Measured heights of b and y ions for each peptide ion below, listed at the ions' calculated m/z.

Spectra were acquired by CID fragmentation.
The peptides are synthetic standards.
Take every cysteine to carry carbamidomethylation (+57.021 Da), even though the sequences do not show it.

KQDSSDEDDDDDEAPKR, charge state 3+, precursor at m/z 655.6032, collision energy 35
```text
186.598(0.01) b3++
200.637(0.05) y3++
230.114(0.01) b4++
236.156(0.11) y4++
257.161(0.04) b2
300.677(0.18) y5++
303.214(0.06) y2
331.143(0.01) b6++
358.190(0.24) y6++
372.188(0.12) b3
395.664(0.01) b7++
400.267(0.95) y3
415.704(0.45) y7++
453.178(0.03) b8++
459.220(0.05) b4
471.304(0.75) y4
473.217(0.38) y8++
510.691(0.03) b9++
530.731(0.43) y9++
546.252(0.07) b5
568.205(0.04) b10++
588.244(0.17) y10++
600.346(0.47) y5
625.718(0.05) b11++
661.279(0.18) b6
683.232(0.13) b12++
710.279(0.09) y12++
715.373(0.39) y6
747.753(0.10) b13++
753.795(0.09) y13++
783.272(0.05) b14++
790.321(0.24) b7
797.311(0.69) y14++
830.400(0.28) y7
831.798(0.12) b15++
854.824(0.59) y15++
905.348(0.35) b8
918.854(1.00) y16++
945.427(0.20) y8
1020.375(0.23) b9
1060.454(0.13) y9
1135.402(0.17) b10
1175.481(0.07) y10
1250.429(0.15) b11
1304.524(0.04) y11
1365.456(0.14) b12
1419.551(0.02) y12
1494.499(0.07) b13
1506.583(0.01) y13
1565.536(0.04) b14
1593.615(0.01) y14
1662.589(0.01) b15
1708.642(0.01) y15
```

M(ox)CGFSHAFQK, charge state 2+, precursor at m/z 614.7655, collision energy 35
```text
275.171(0.11) y2
308.073(0.30) b2
315.672(0.01) y5++
359.188(0.02) y6++
365.095(0.23) b3
368.631(0.01) b6++
404.149(0.04) b7++
422.240(0.37) y3
461.233(0.11) y8++
477.683(0.06) b8++
493.277(0.45) y4
512.163(0.15) b4
541.248(0.11) y9++
541.713(0.24) b9++
599.195(0.07) b5
630.336(0.29) y5
717.368(0.71) y6
736.254(0.21) b6
807.291(0.33) b7
864.436(0.29) y7
921.458(1.00) y8
954.360(0.41) b8
1081.488(0.11) y9
1082.418(0.48) b9
```

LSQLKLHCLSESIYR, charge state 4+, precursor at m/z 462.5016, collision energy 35
```text
175.119(0.07) y1
201.123(0.08) b2
226.137(0.07) y3++
269.653(0.20) y4++
274.173(0.08) b7+++
327.516(0.03) b8+++
329.182(0.06) b3
334.174(0.08) y5++
338.182(0.98) y2
342.226(0.04) b6++
365.211(0.07) b9+++
394.222(0.15) b10+++
434.232(0.11) y7++
437.236(0.55) b11+++
442.266(0.12) b4
451.266(0.46) y3
466.247(0.02) b12+++
469.247(0.01) y11+++
490.771(0.06) b8++
503.941(0.11) b13+++
514.247(0.04) y8++
538.298(0.42) y4
547.313(0.11) b9++
549.628(0.06) y13+++
558.296(0.06) b14+++
570.361(0.08) b5
582.777(0.07) y9++
590.829(0.19) b10++
639.319(0.01) y10++
655.350(0.61) b11++
667.341(0.06) y5
683.445(0.01) b6
698.866(1.00) b12++
703.366(0.02) y11++
754.373(0.02) y6
755.408(0.07) b13++
820.504(0.01) b7
823.938(0.01) y13++
836.940(0.01) b14++
867.454(0.01) y14++
867.457(0.01) y7
980.535(0.01) b8
1093.619(0.01) b9
```

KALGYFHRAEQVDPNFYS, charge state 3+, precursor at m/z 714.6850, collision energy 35
```text
269.113(0.05) y2
370.245(0.01) b4
416.182(0.01) y3
487.272(0.01) b8++
530.225(0.01) y4
533.308(0.01) b5
587.312(0.01) b10++
627.277(0.06) y5
651.341(0.01) b11++
700.875(0.05) b12++
731.839(0.01) y12++
742.304(0.01) y6
758.389(0.30) b13++
805.373(0.01) y13++
806.915(0.01) b14++
841.373(0.01) y7
863.937(0.21) b15++
886.905(0.01) y14++
937.471(1.00) b16++
969.431(0.01) y8
973.537(0.01) b8
1169.511(0.01) y10
1173.616(0.01) b10
1301.675(0.01) b11
1515.770(0.01) b13
```

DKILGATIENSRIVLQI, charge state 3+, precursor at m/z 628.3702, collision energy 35
```text
179.110(0.01) b3++
235.652(0.01) b4++
244.129(0.01) b2
260.160(0.09) y2
264.163(0.01) b5++
350.205(0.01) b7++
357.213(0.02) b3
371.253(0.01) y6++
373.245(0.18) y3
406.747(0.01) b8++
414.769(0.01) y7++
470.297(0.03) b4
471.790(0.04) y8++
472.313(0.05) y4
527.319(0.01) b5
528.290(0.02) b10++
536.311(0.04) y9++
571.806(0.03) b11++
585.397(0.08) y5
598.356(0.03) b6
649.857(0.08) b12++
678.896(0.01) y12++
699.404(0.04) b7
706.399(0.18) b13++
707.407(0.29) y13++
763.949(0.01) y14++
812.475(0.79) b15++
812.488(0.79) b8
820.491(0.02) y15++
828.530(0.02) y7
876.504(1.00) b16++
884.538(0.01) y16++
941.530(0.02) b9
942.573(0.02) y8
1055.573(0.01) b10
1071.616(0.01) y9
1142.605(0.01) b11
1184.700(0.01) y10
1285.747(0.01) y11
1298.706(0.01) b12
1411.790(0.01) b13
1413.806(0.01) y13
1510.859(0.01) b14
1623.943(0.01) b15
```

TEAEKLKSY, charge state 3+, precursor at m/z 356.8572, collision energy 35
```text
182.081(0.50) y1
199.108(0.01) y3++
231.098(0.13) b2
255.650(0.03) y4++
269.113(0.02) y2
280.140(0.01) b5++
302.135(0.01) b3
319.697(0.04) y5++
336.682(0.16) b6++
384.219(0.02) y6++
397.208(0.03) y3
400.729(0.01) b7++
419.737(1.00) y7++
431.177(0.01) b4
484.258(0.29) y8++
510.292(0.03) y4
559.272(0.01) b5
638.387(0.02) y5
672.356(0.19) b6
767.430(0.01) y6
800.451(0.01) b7
838.467(0.01) y7
```

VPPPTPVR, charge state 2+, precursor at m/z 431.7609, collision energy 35
```text
175.119(0.01) y1
197.128(0.29) b2
274.187(0.01) y2
285.174(0.01) y5++
294.181(0.04) b3
333.700(0.73) y6++
371.240(0.01) y3
382.227(0.75) y7++
391.234(0.01) b4
472.288(0.01) y4
492.282(0.01) b5
569.341(0.07) y5
589.334(0.01) b6
666.393(1.00) y6
688.403(0.01) b7
763.446(0.01) y7
```

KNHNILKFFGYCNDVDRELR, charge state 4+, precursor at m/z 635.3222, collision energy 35
```text
191.787(0.01) y4+++
203.115(0.01) b5+++
209.126(0.01) y3++
230.129(0.01) y5+++
240.810(0.01) b6+++
243.145(0.02) b2
263.152(0.01) y6+++
283.508(0.01) b7+++
287.177(0.09) y4++
288.203(0.23) y2
301.495(0.01) y7+++
304.169(0.03) b5++
339.509(0.01) y8+++
360.711(0.06) b6++
380.204(0.02) b3
381.554(0.01) b9+++
392.852(0.01) y9+++
394.225(0.17) y6++
400.561(0.01) b10+++
417.246(0.04) y3
424.759(0.08) b7++
447.207(0.01) y10+++
466.214(0.02) y11+++
494.247(0.05) b4
498.293(0.14) b8++
508.259(0.04) b12+++
508.760(0.04) y8++
515.237(0.06) y12+++
546.273(0.04) b13+++
564.260(0.09) y13+++
571.827(0.17) b9++
573.347(0.11) y4
584.616(0.05) b14+++
588.775(0.07) y9++
600.338(0.11) b10++
606.958(0.29) y14+++
607.331(0.29) b5
644.653(0.05) y15+++
655.981(0.02) b16+++
670.307(0.16) y10++
682.347(0.05) y16+++
688.374(0.02) y5
698.817(0.70) y11++
720.362(0.27) y17+++
720.415(0.27) b6
761.885(0.03) b12++
766.048(0.32) y18+++
772.352(0.76) y12++
787.442(0.06) y6
788.723(0.05) b19+++
804.062(0.52) y19+++
818.906(0.01) b13++
845.886(1.00) y13++
848.510(0.09) b7
876.420(0.10) b14++
902.469(0.03) y7
909.933(0.25) y14++
966.475(0.09) y15++
983.467(0.06) b16++
995.578(0.01) b8
1016.512(0.01) y8
1023.017(0.02) y16++
1061.518(0.01) b17++
1080.039(0.04) y17++
1142.647(0.01) b9
1148.568(0.01) y18++
1176.543(0.01) y9
1182.581(0.01) b19++
1199.668(0.01) b10
1339.606(0.01) y10
1543.696(0.01) y12
```

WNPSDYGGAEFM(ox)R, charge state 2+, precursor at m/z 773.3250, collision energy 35
```text
301.130(0.07) b2
322.154(0.01) y2
398.182(0.01) b3
469.223(0.04) y3
485.214(0.01) b4
574.737(0.01) y10++
598.265(0.06) y4
600.241(0.04) b5
623.264(1.00) y11++
669.302(0.02) y5
680.285(0.03) y12++
726.324(0.04) y6
763.305(0.04) b6
783.345(0.13) y7
820.326(0.01) b7
877.348(0.01) b8
946.409(0.12) y8
948.385(0.02) b9
1061.436(0.04) y9
1077.427(0.02) b10
1148.468(0.04) y10
1224.496(0.01) b11
1245.521(0.45) y11
1359.563(0.01) y12
1371.531(0.02) b12
```

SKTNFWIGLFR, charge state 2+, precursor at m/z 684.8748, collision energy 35
```text
216.134(0.17) b2
303.192(0.01) y5++
317.182(0.05) b3
322.187(0.10) y2
396.232(0.07) y6++
431.225(0.04) b4
435.271(0.08) y3
439.232(0.03) b7++
467.743(0.01) b8++
492.293(0.57) y4
577.311(0.03) y9++
578.293(0.31) b5
605.377(0.37) y5
641.359(0.20) y10++
764.373(0.14) b6
791.456(0.71) y6
877.457(0.25) b7
934.478(0.06) b8
938.525(0.31) y7
1047.562(0.12) b9
1052.568(0.47) y8
1153.615(1.00) y9
1194.631(0.10) b10
```

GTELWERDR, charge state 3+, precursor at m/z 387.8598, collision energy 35
```text
159.076(0.11) b2
175.119(0.03) y1
223.627(0.02) y3++
288.119(0.08) b3
288.148(0.08) y4++
290.146(0.04) y2
381.188(0.16) y5++
401.203(0.02) b4
436.717(0.01) b7++
437.730(0.28) y6++
446.247(0.01) y3
494.230(0.01) b8++
502.251(1.00) y7++
552.775(0.04) y8++
575.290(0.01) y4
587.282(0.01) b5
716.325(0.01) b6
```

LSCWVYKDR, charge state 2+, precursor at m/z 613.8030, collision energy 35
```text
175.119(0.08) y1
201.123(0.04) b2
290.146(0.12) y2
291.156(0.01) y4++
361.154(0.07) b3
418.241(0.17) y3
433.730(0.09) y6++
469.234(0.04) b7++
513.745(1.00) y7++
526.747(0.08) b8++
547.233(0.12) b4
557.261(0.73) y8++
581.304(0.87) y4
646.302(0.07) b5
680.373(0.54) y5
809.365(0.03) b6
866.452(0.46) y6
937.460(0.03) b7
1026.483(0.14) y7
1052.487(0.42) b8
1113.515(0.03) y8
```

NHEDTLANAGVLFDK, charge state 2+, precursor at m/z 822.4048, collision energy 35
```text
252.109(0.18) b2
262.140(0.07) y2
375.213(0.01) y7++
381.152(0.17) b3
391.177(0.02) b7++
409.208(0.23) y3
432.235(0.01) y8++
448.199(0.01) b8++
496.179(0.15) b4
512.228(0.01) b10++
522.292(0.44) y4
524.295(0.01) y10++
574.819(0.01) y11++
597.226(0.12) b5
618.304(0.03) b12++
621.361(0.08) y5
632.333(0.09) y12++
678.382(0.33) y6
696.854(0.01) y13++
710.310(0.32) b6
749.352(0.32) b14++
749.419(0.32) y7
765.383(0.51) y14++
781.348(0.39) b7
863.462(0.53) y8
895.390(0.14) b8
934.499(1.00) y9
966.428(0.24) b9
1023.449(0.10) b10
1047.583(0.39) y10
1122.517(0.46) b11
1148.631(0.48) y11
1235.601(0.26) b12
1263.658(0.77) y12
1382.670(0.16) b13
1392.701(0.95) y13
1497.697(0.17) b14
1529.759(0.01) y14
```

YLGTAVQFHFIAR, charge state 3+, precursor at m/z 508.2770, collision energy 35
```text
175.119(0.01) y1
246.156(0.01) y2
277.155(0.09) b2
322.187(0.01) y5++
334.176(0.01) b3
359.240(0.01) y3
395.722(0.01) y6++
435.224(0.01) b4
459.751(0.01) y7++
506.261(0.01) b5
506.309(0.01) y4
544.804(0.05) y9++
595.327(0.02) y10++
605.329(0.01) b6
623.838(1.00) y11++
639.338(0.01) b11++
643.367(0.01) y5
680.380(0.06) y12++
733.388(0.01) b7
790.436(0.01) y6
880.456(0.01) b8
918.494(0.01) y7
1017.515(0.01) b9
1017.563(0.01) y8
1088.600(0.01) y9
```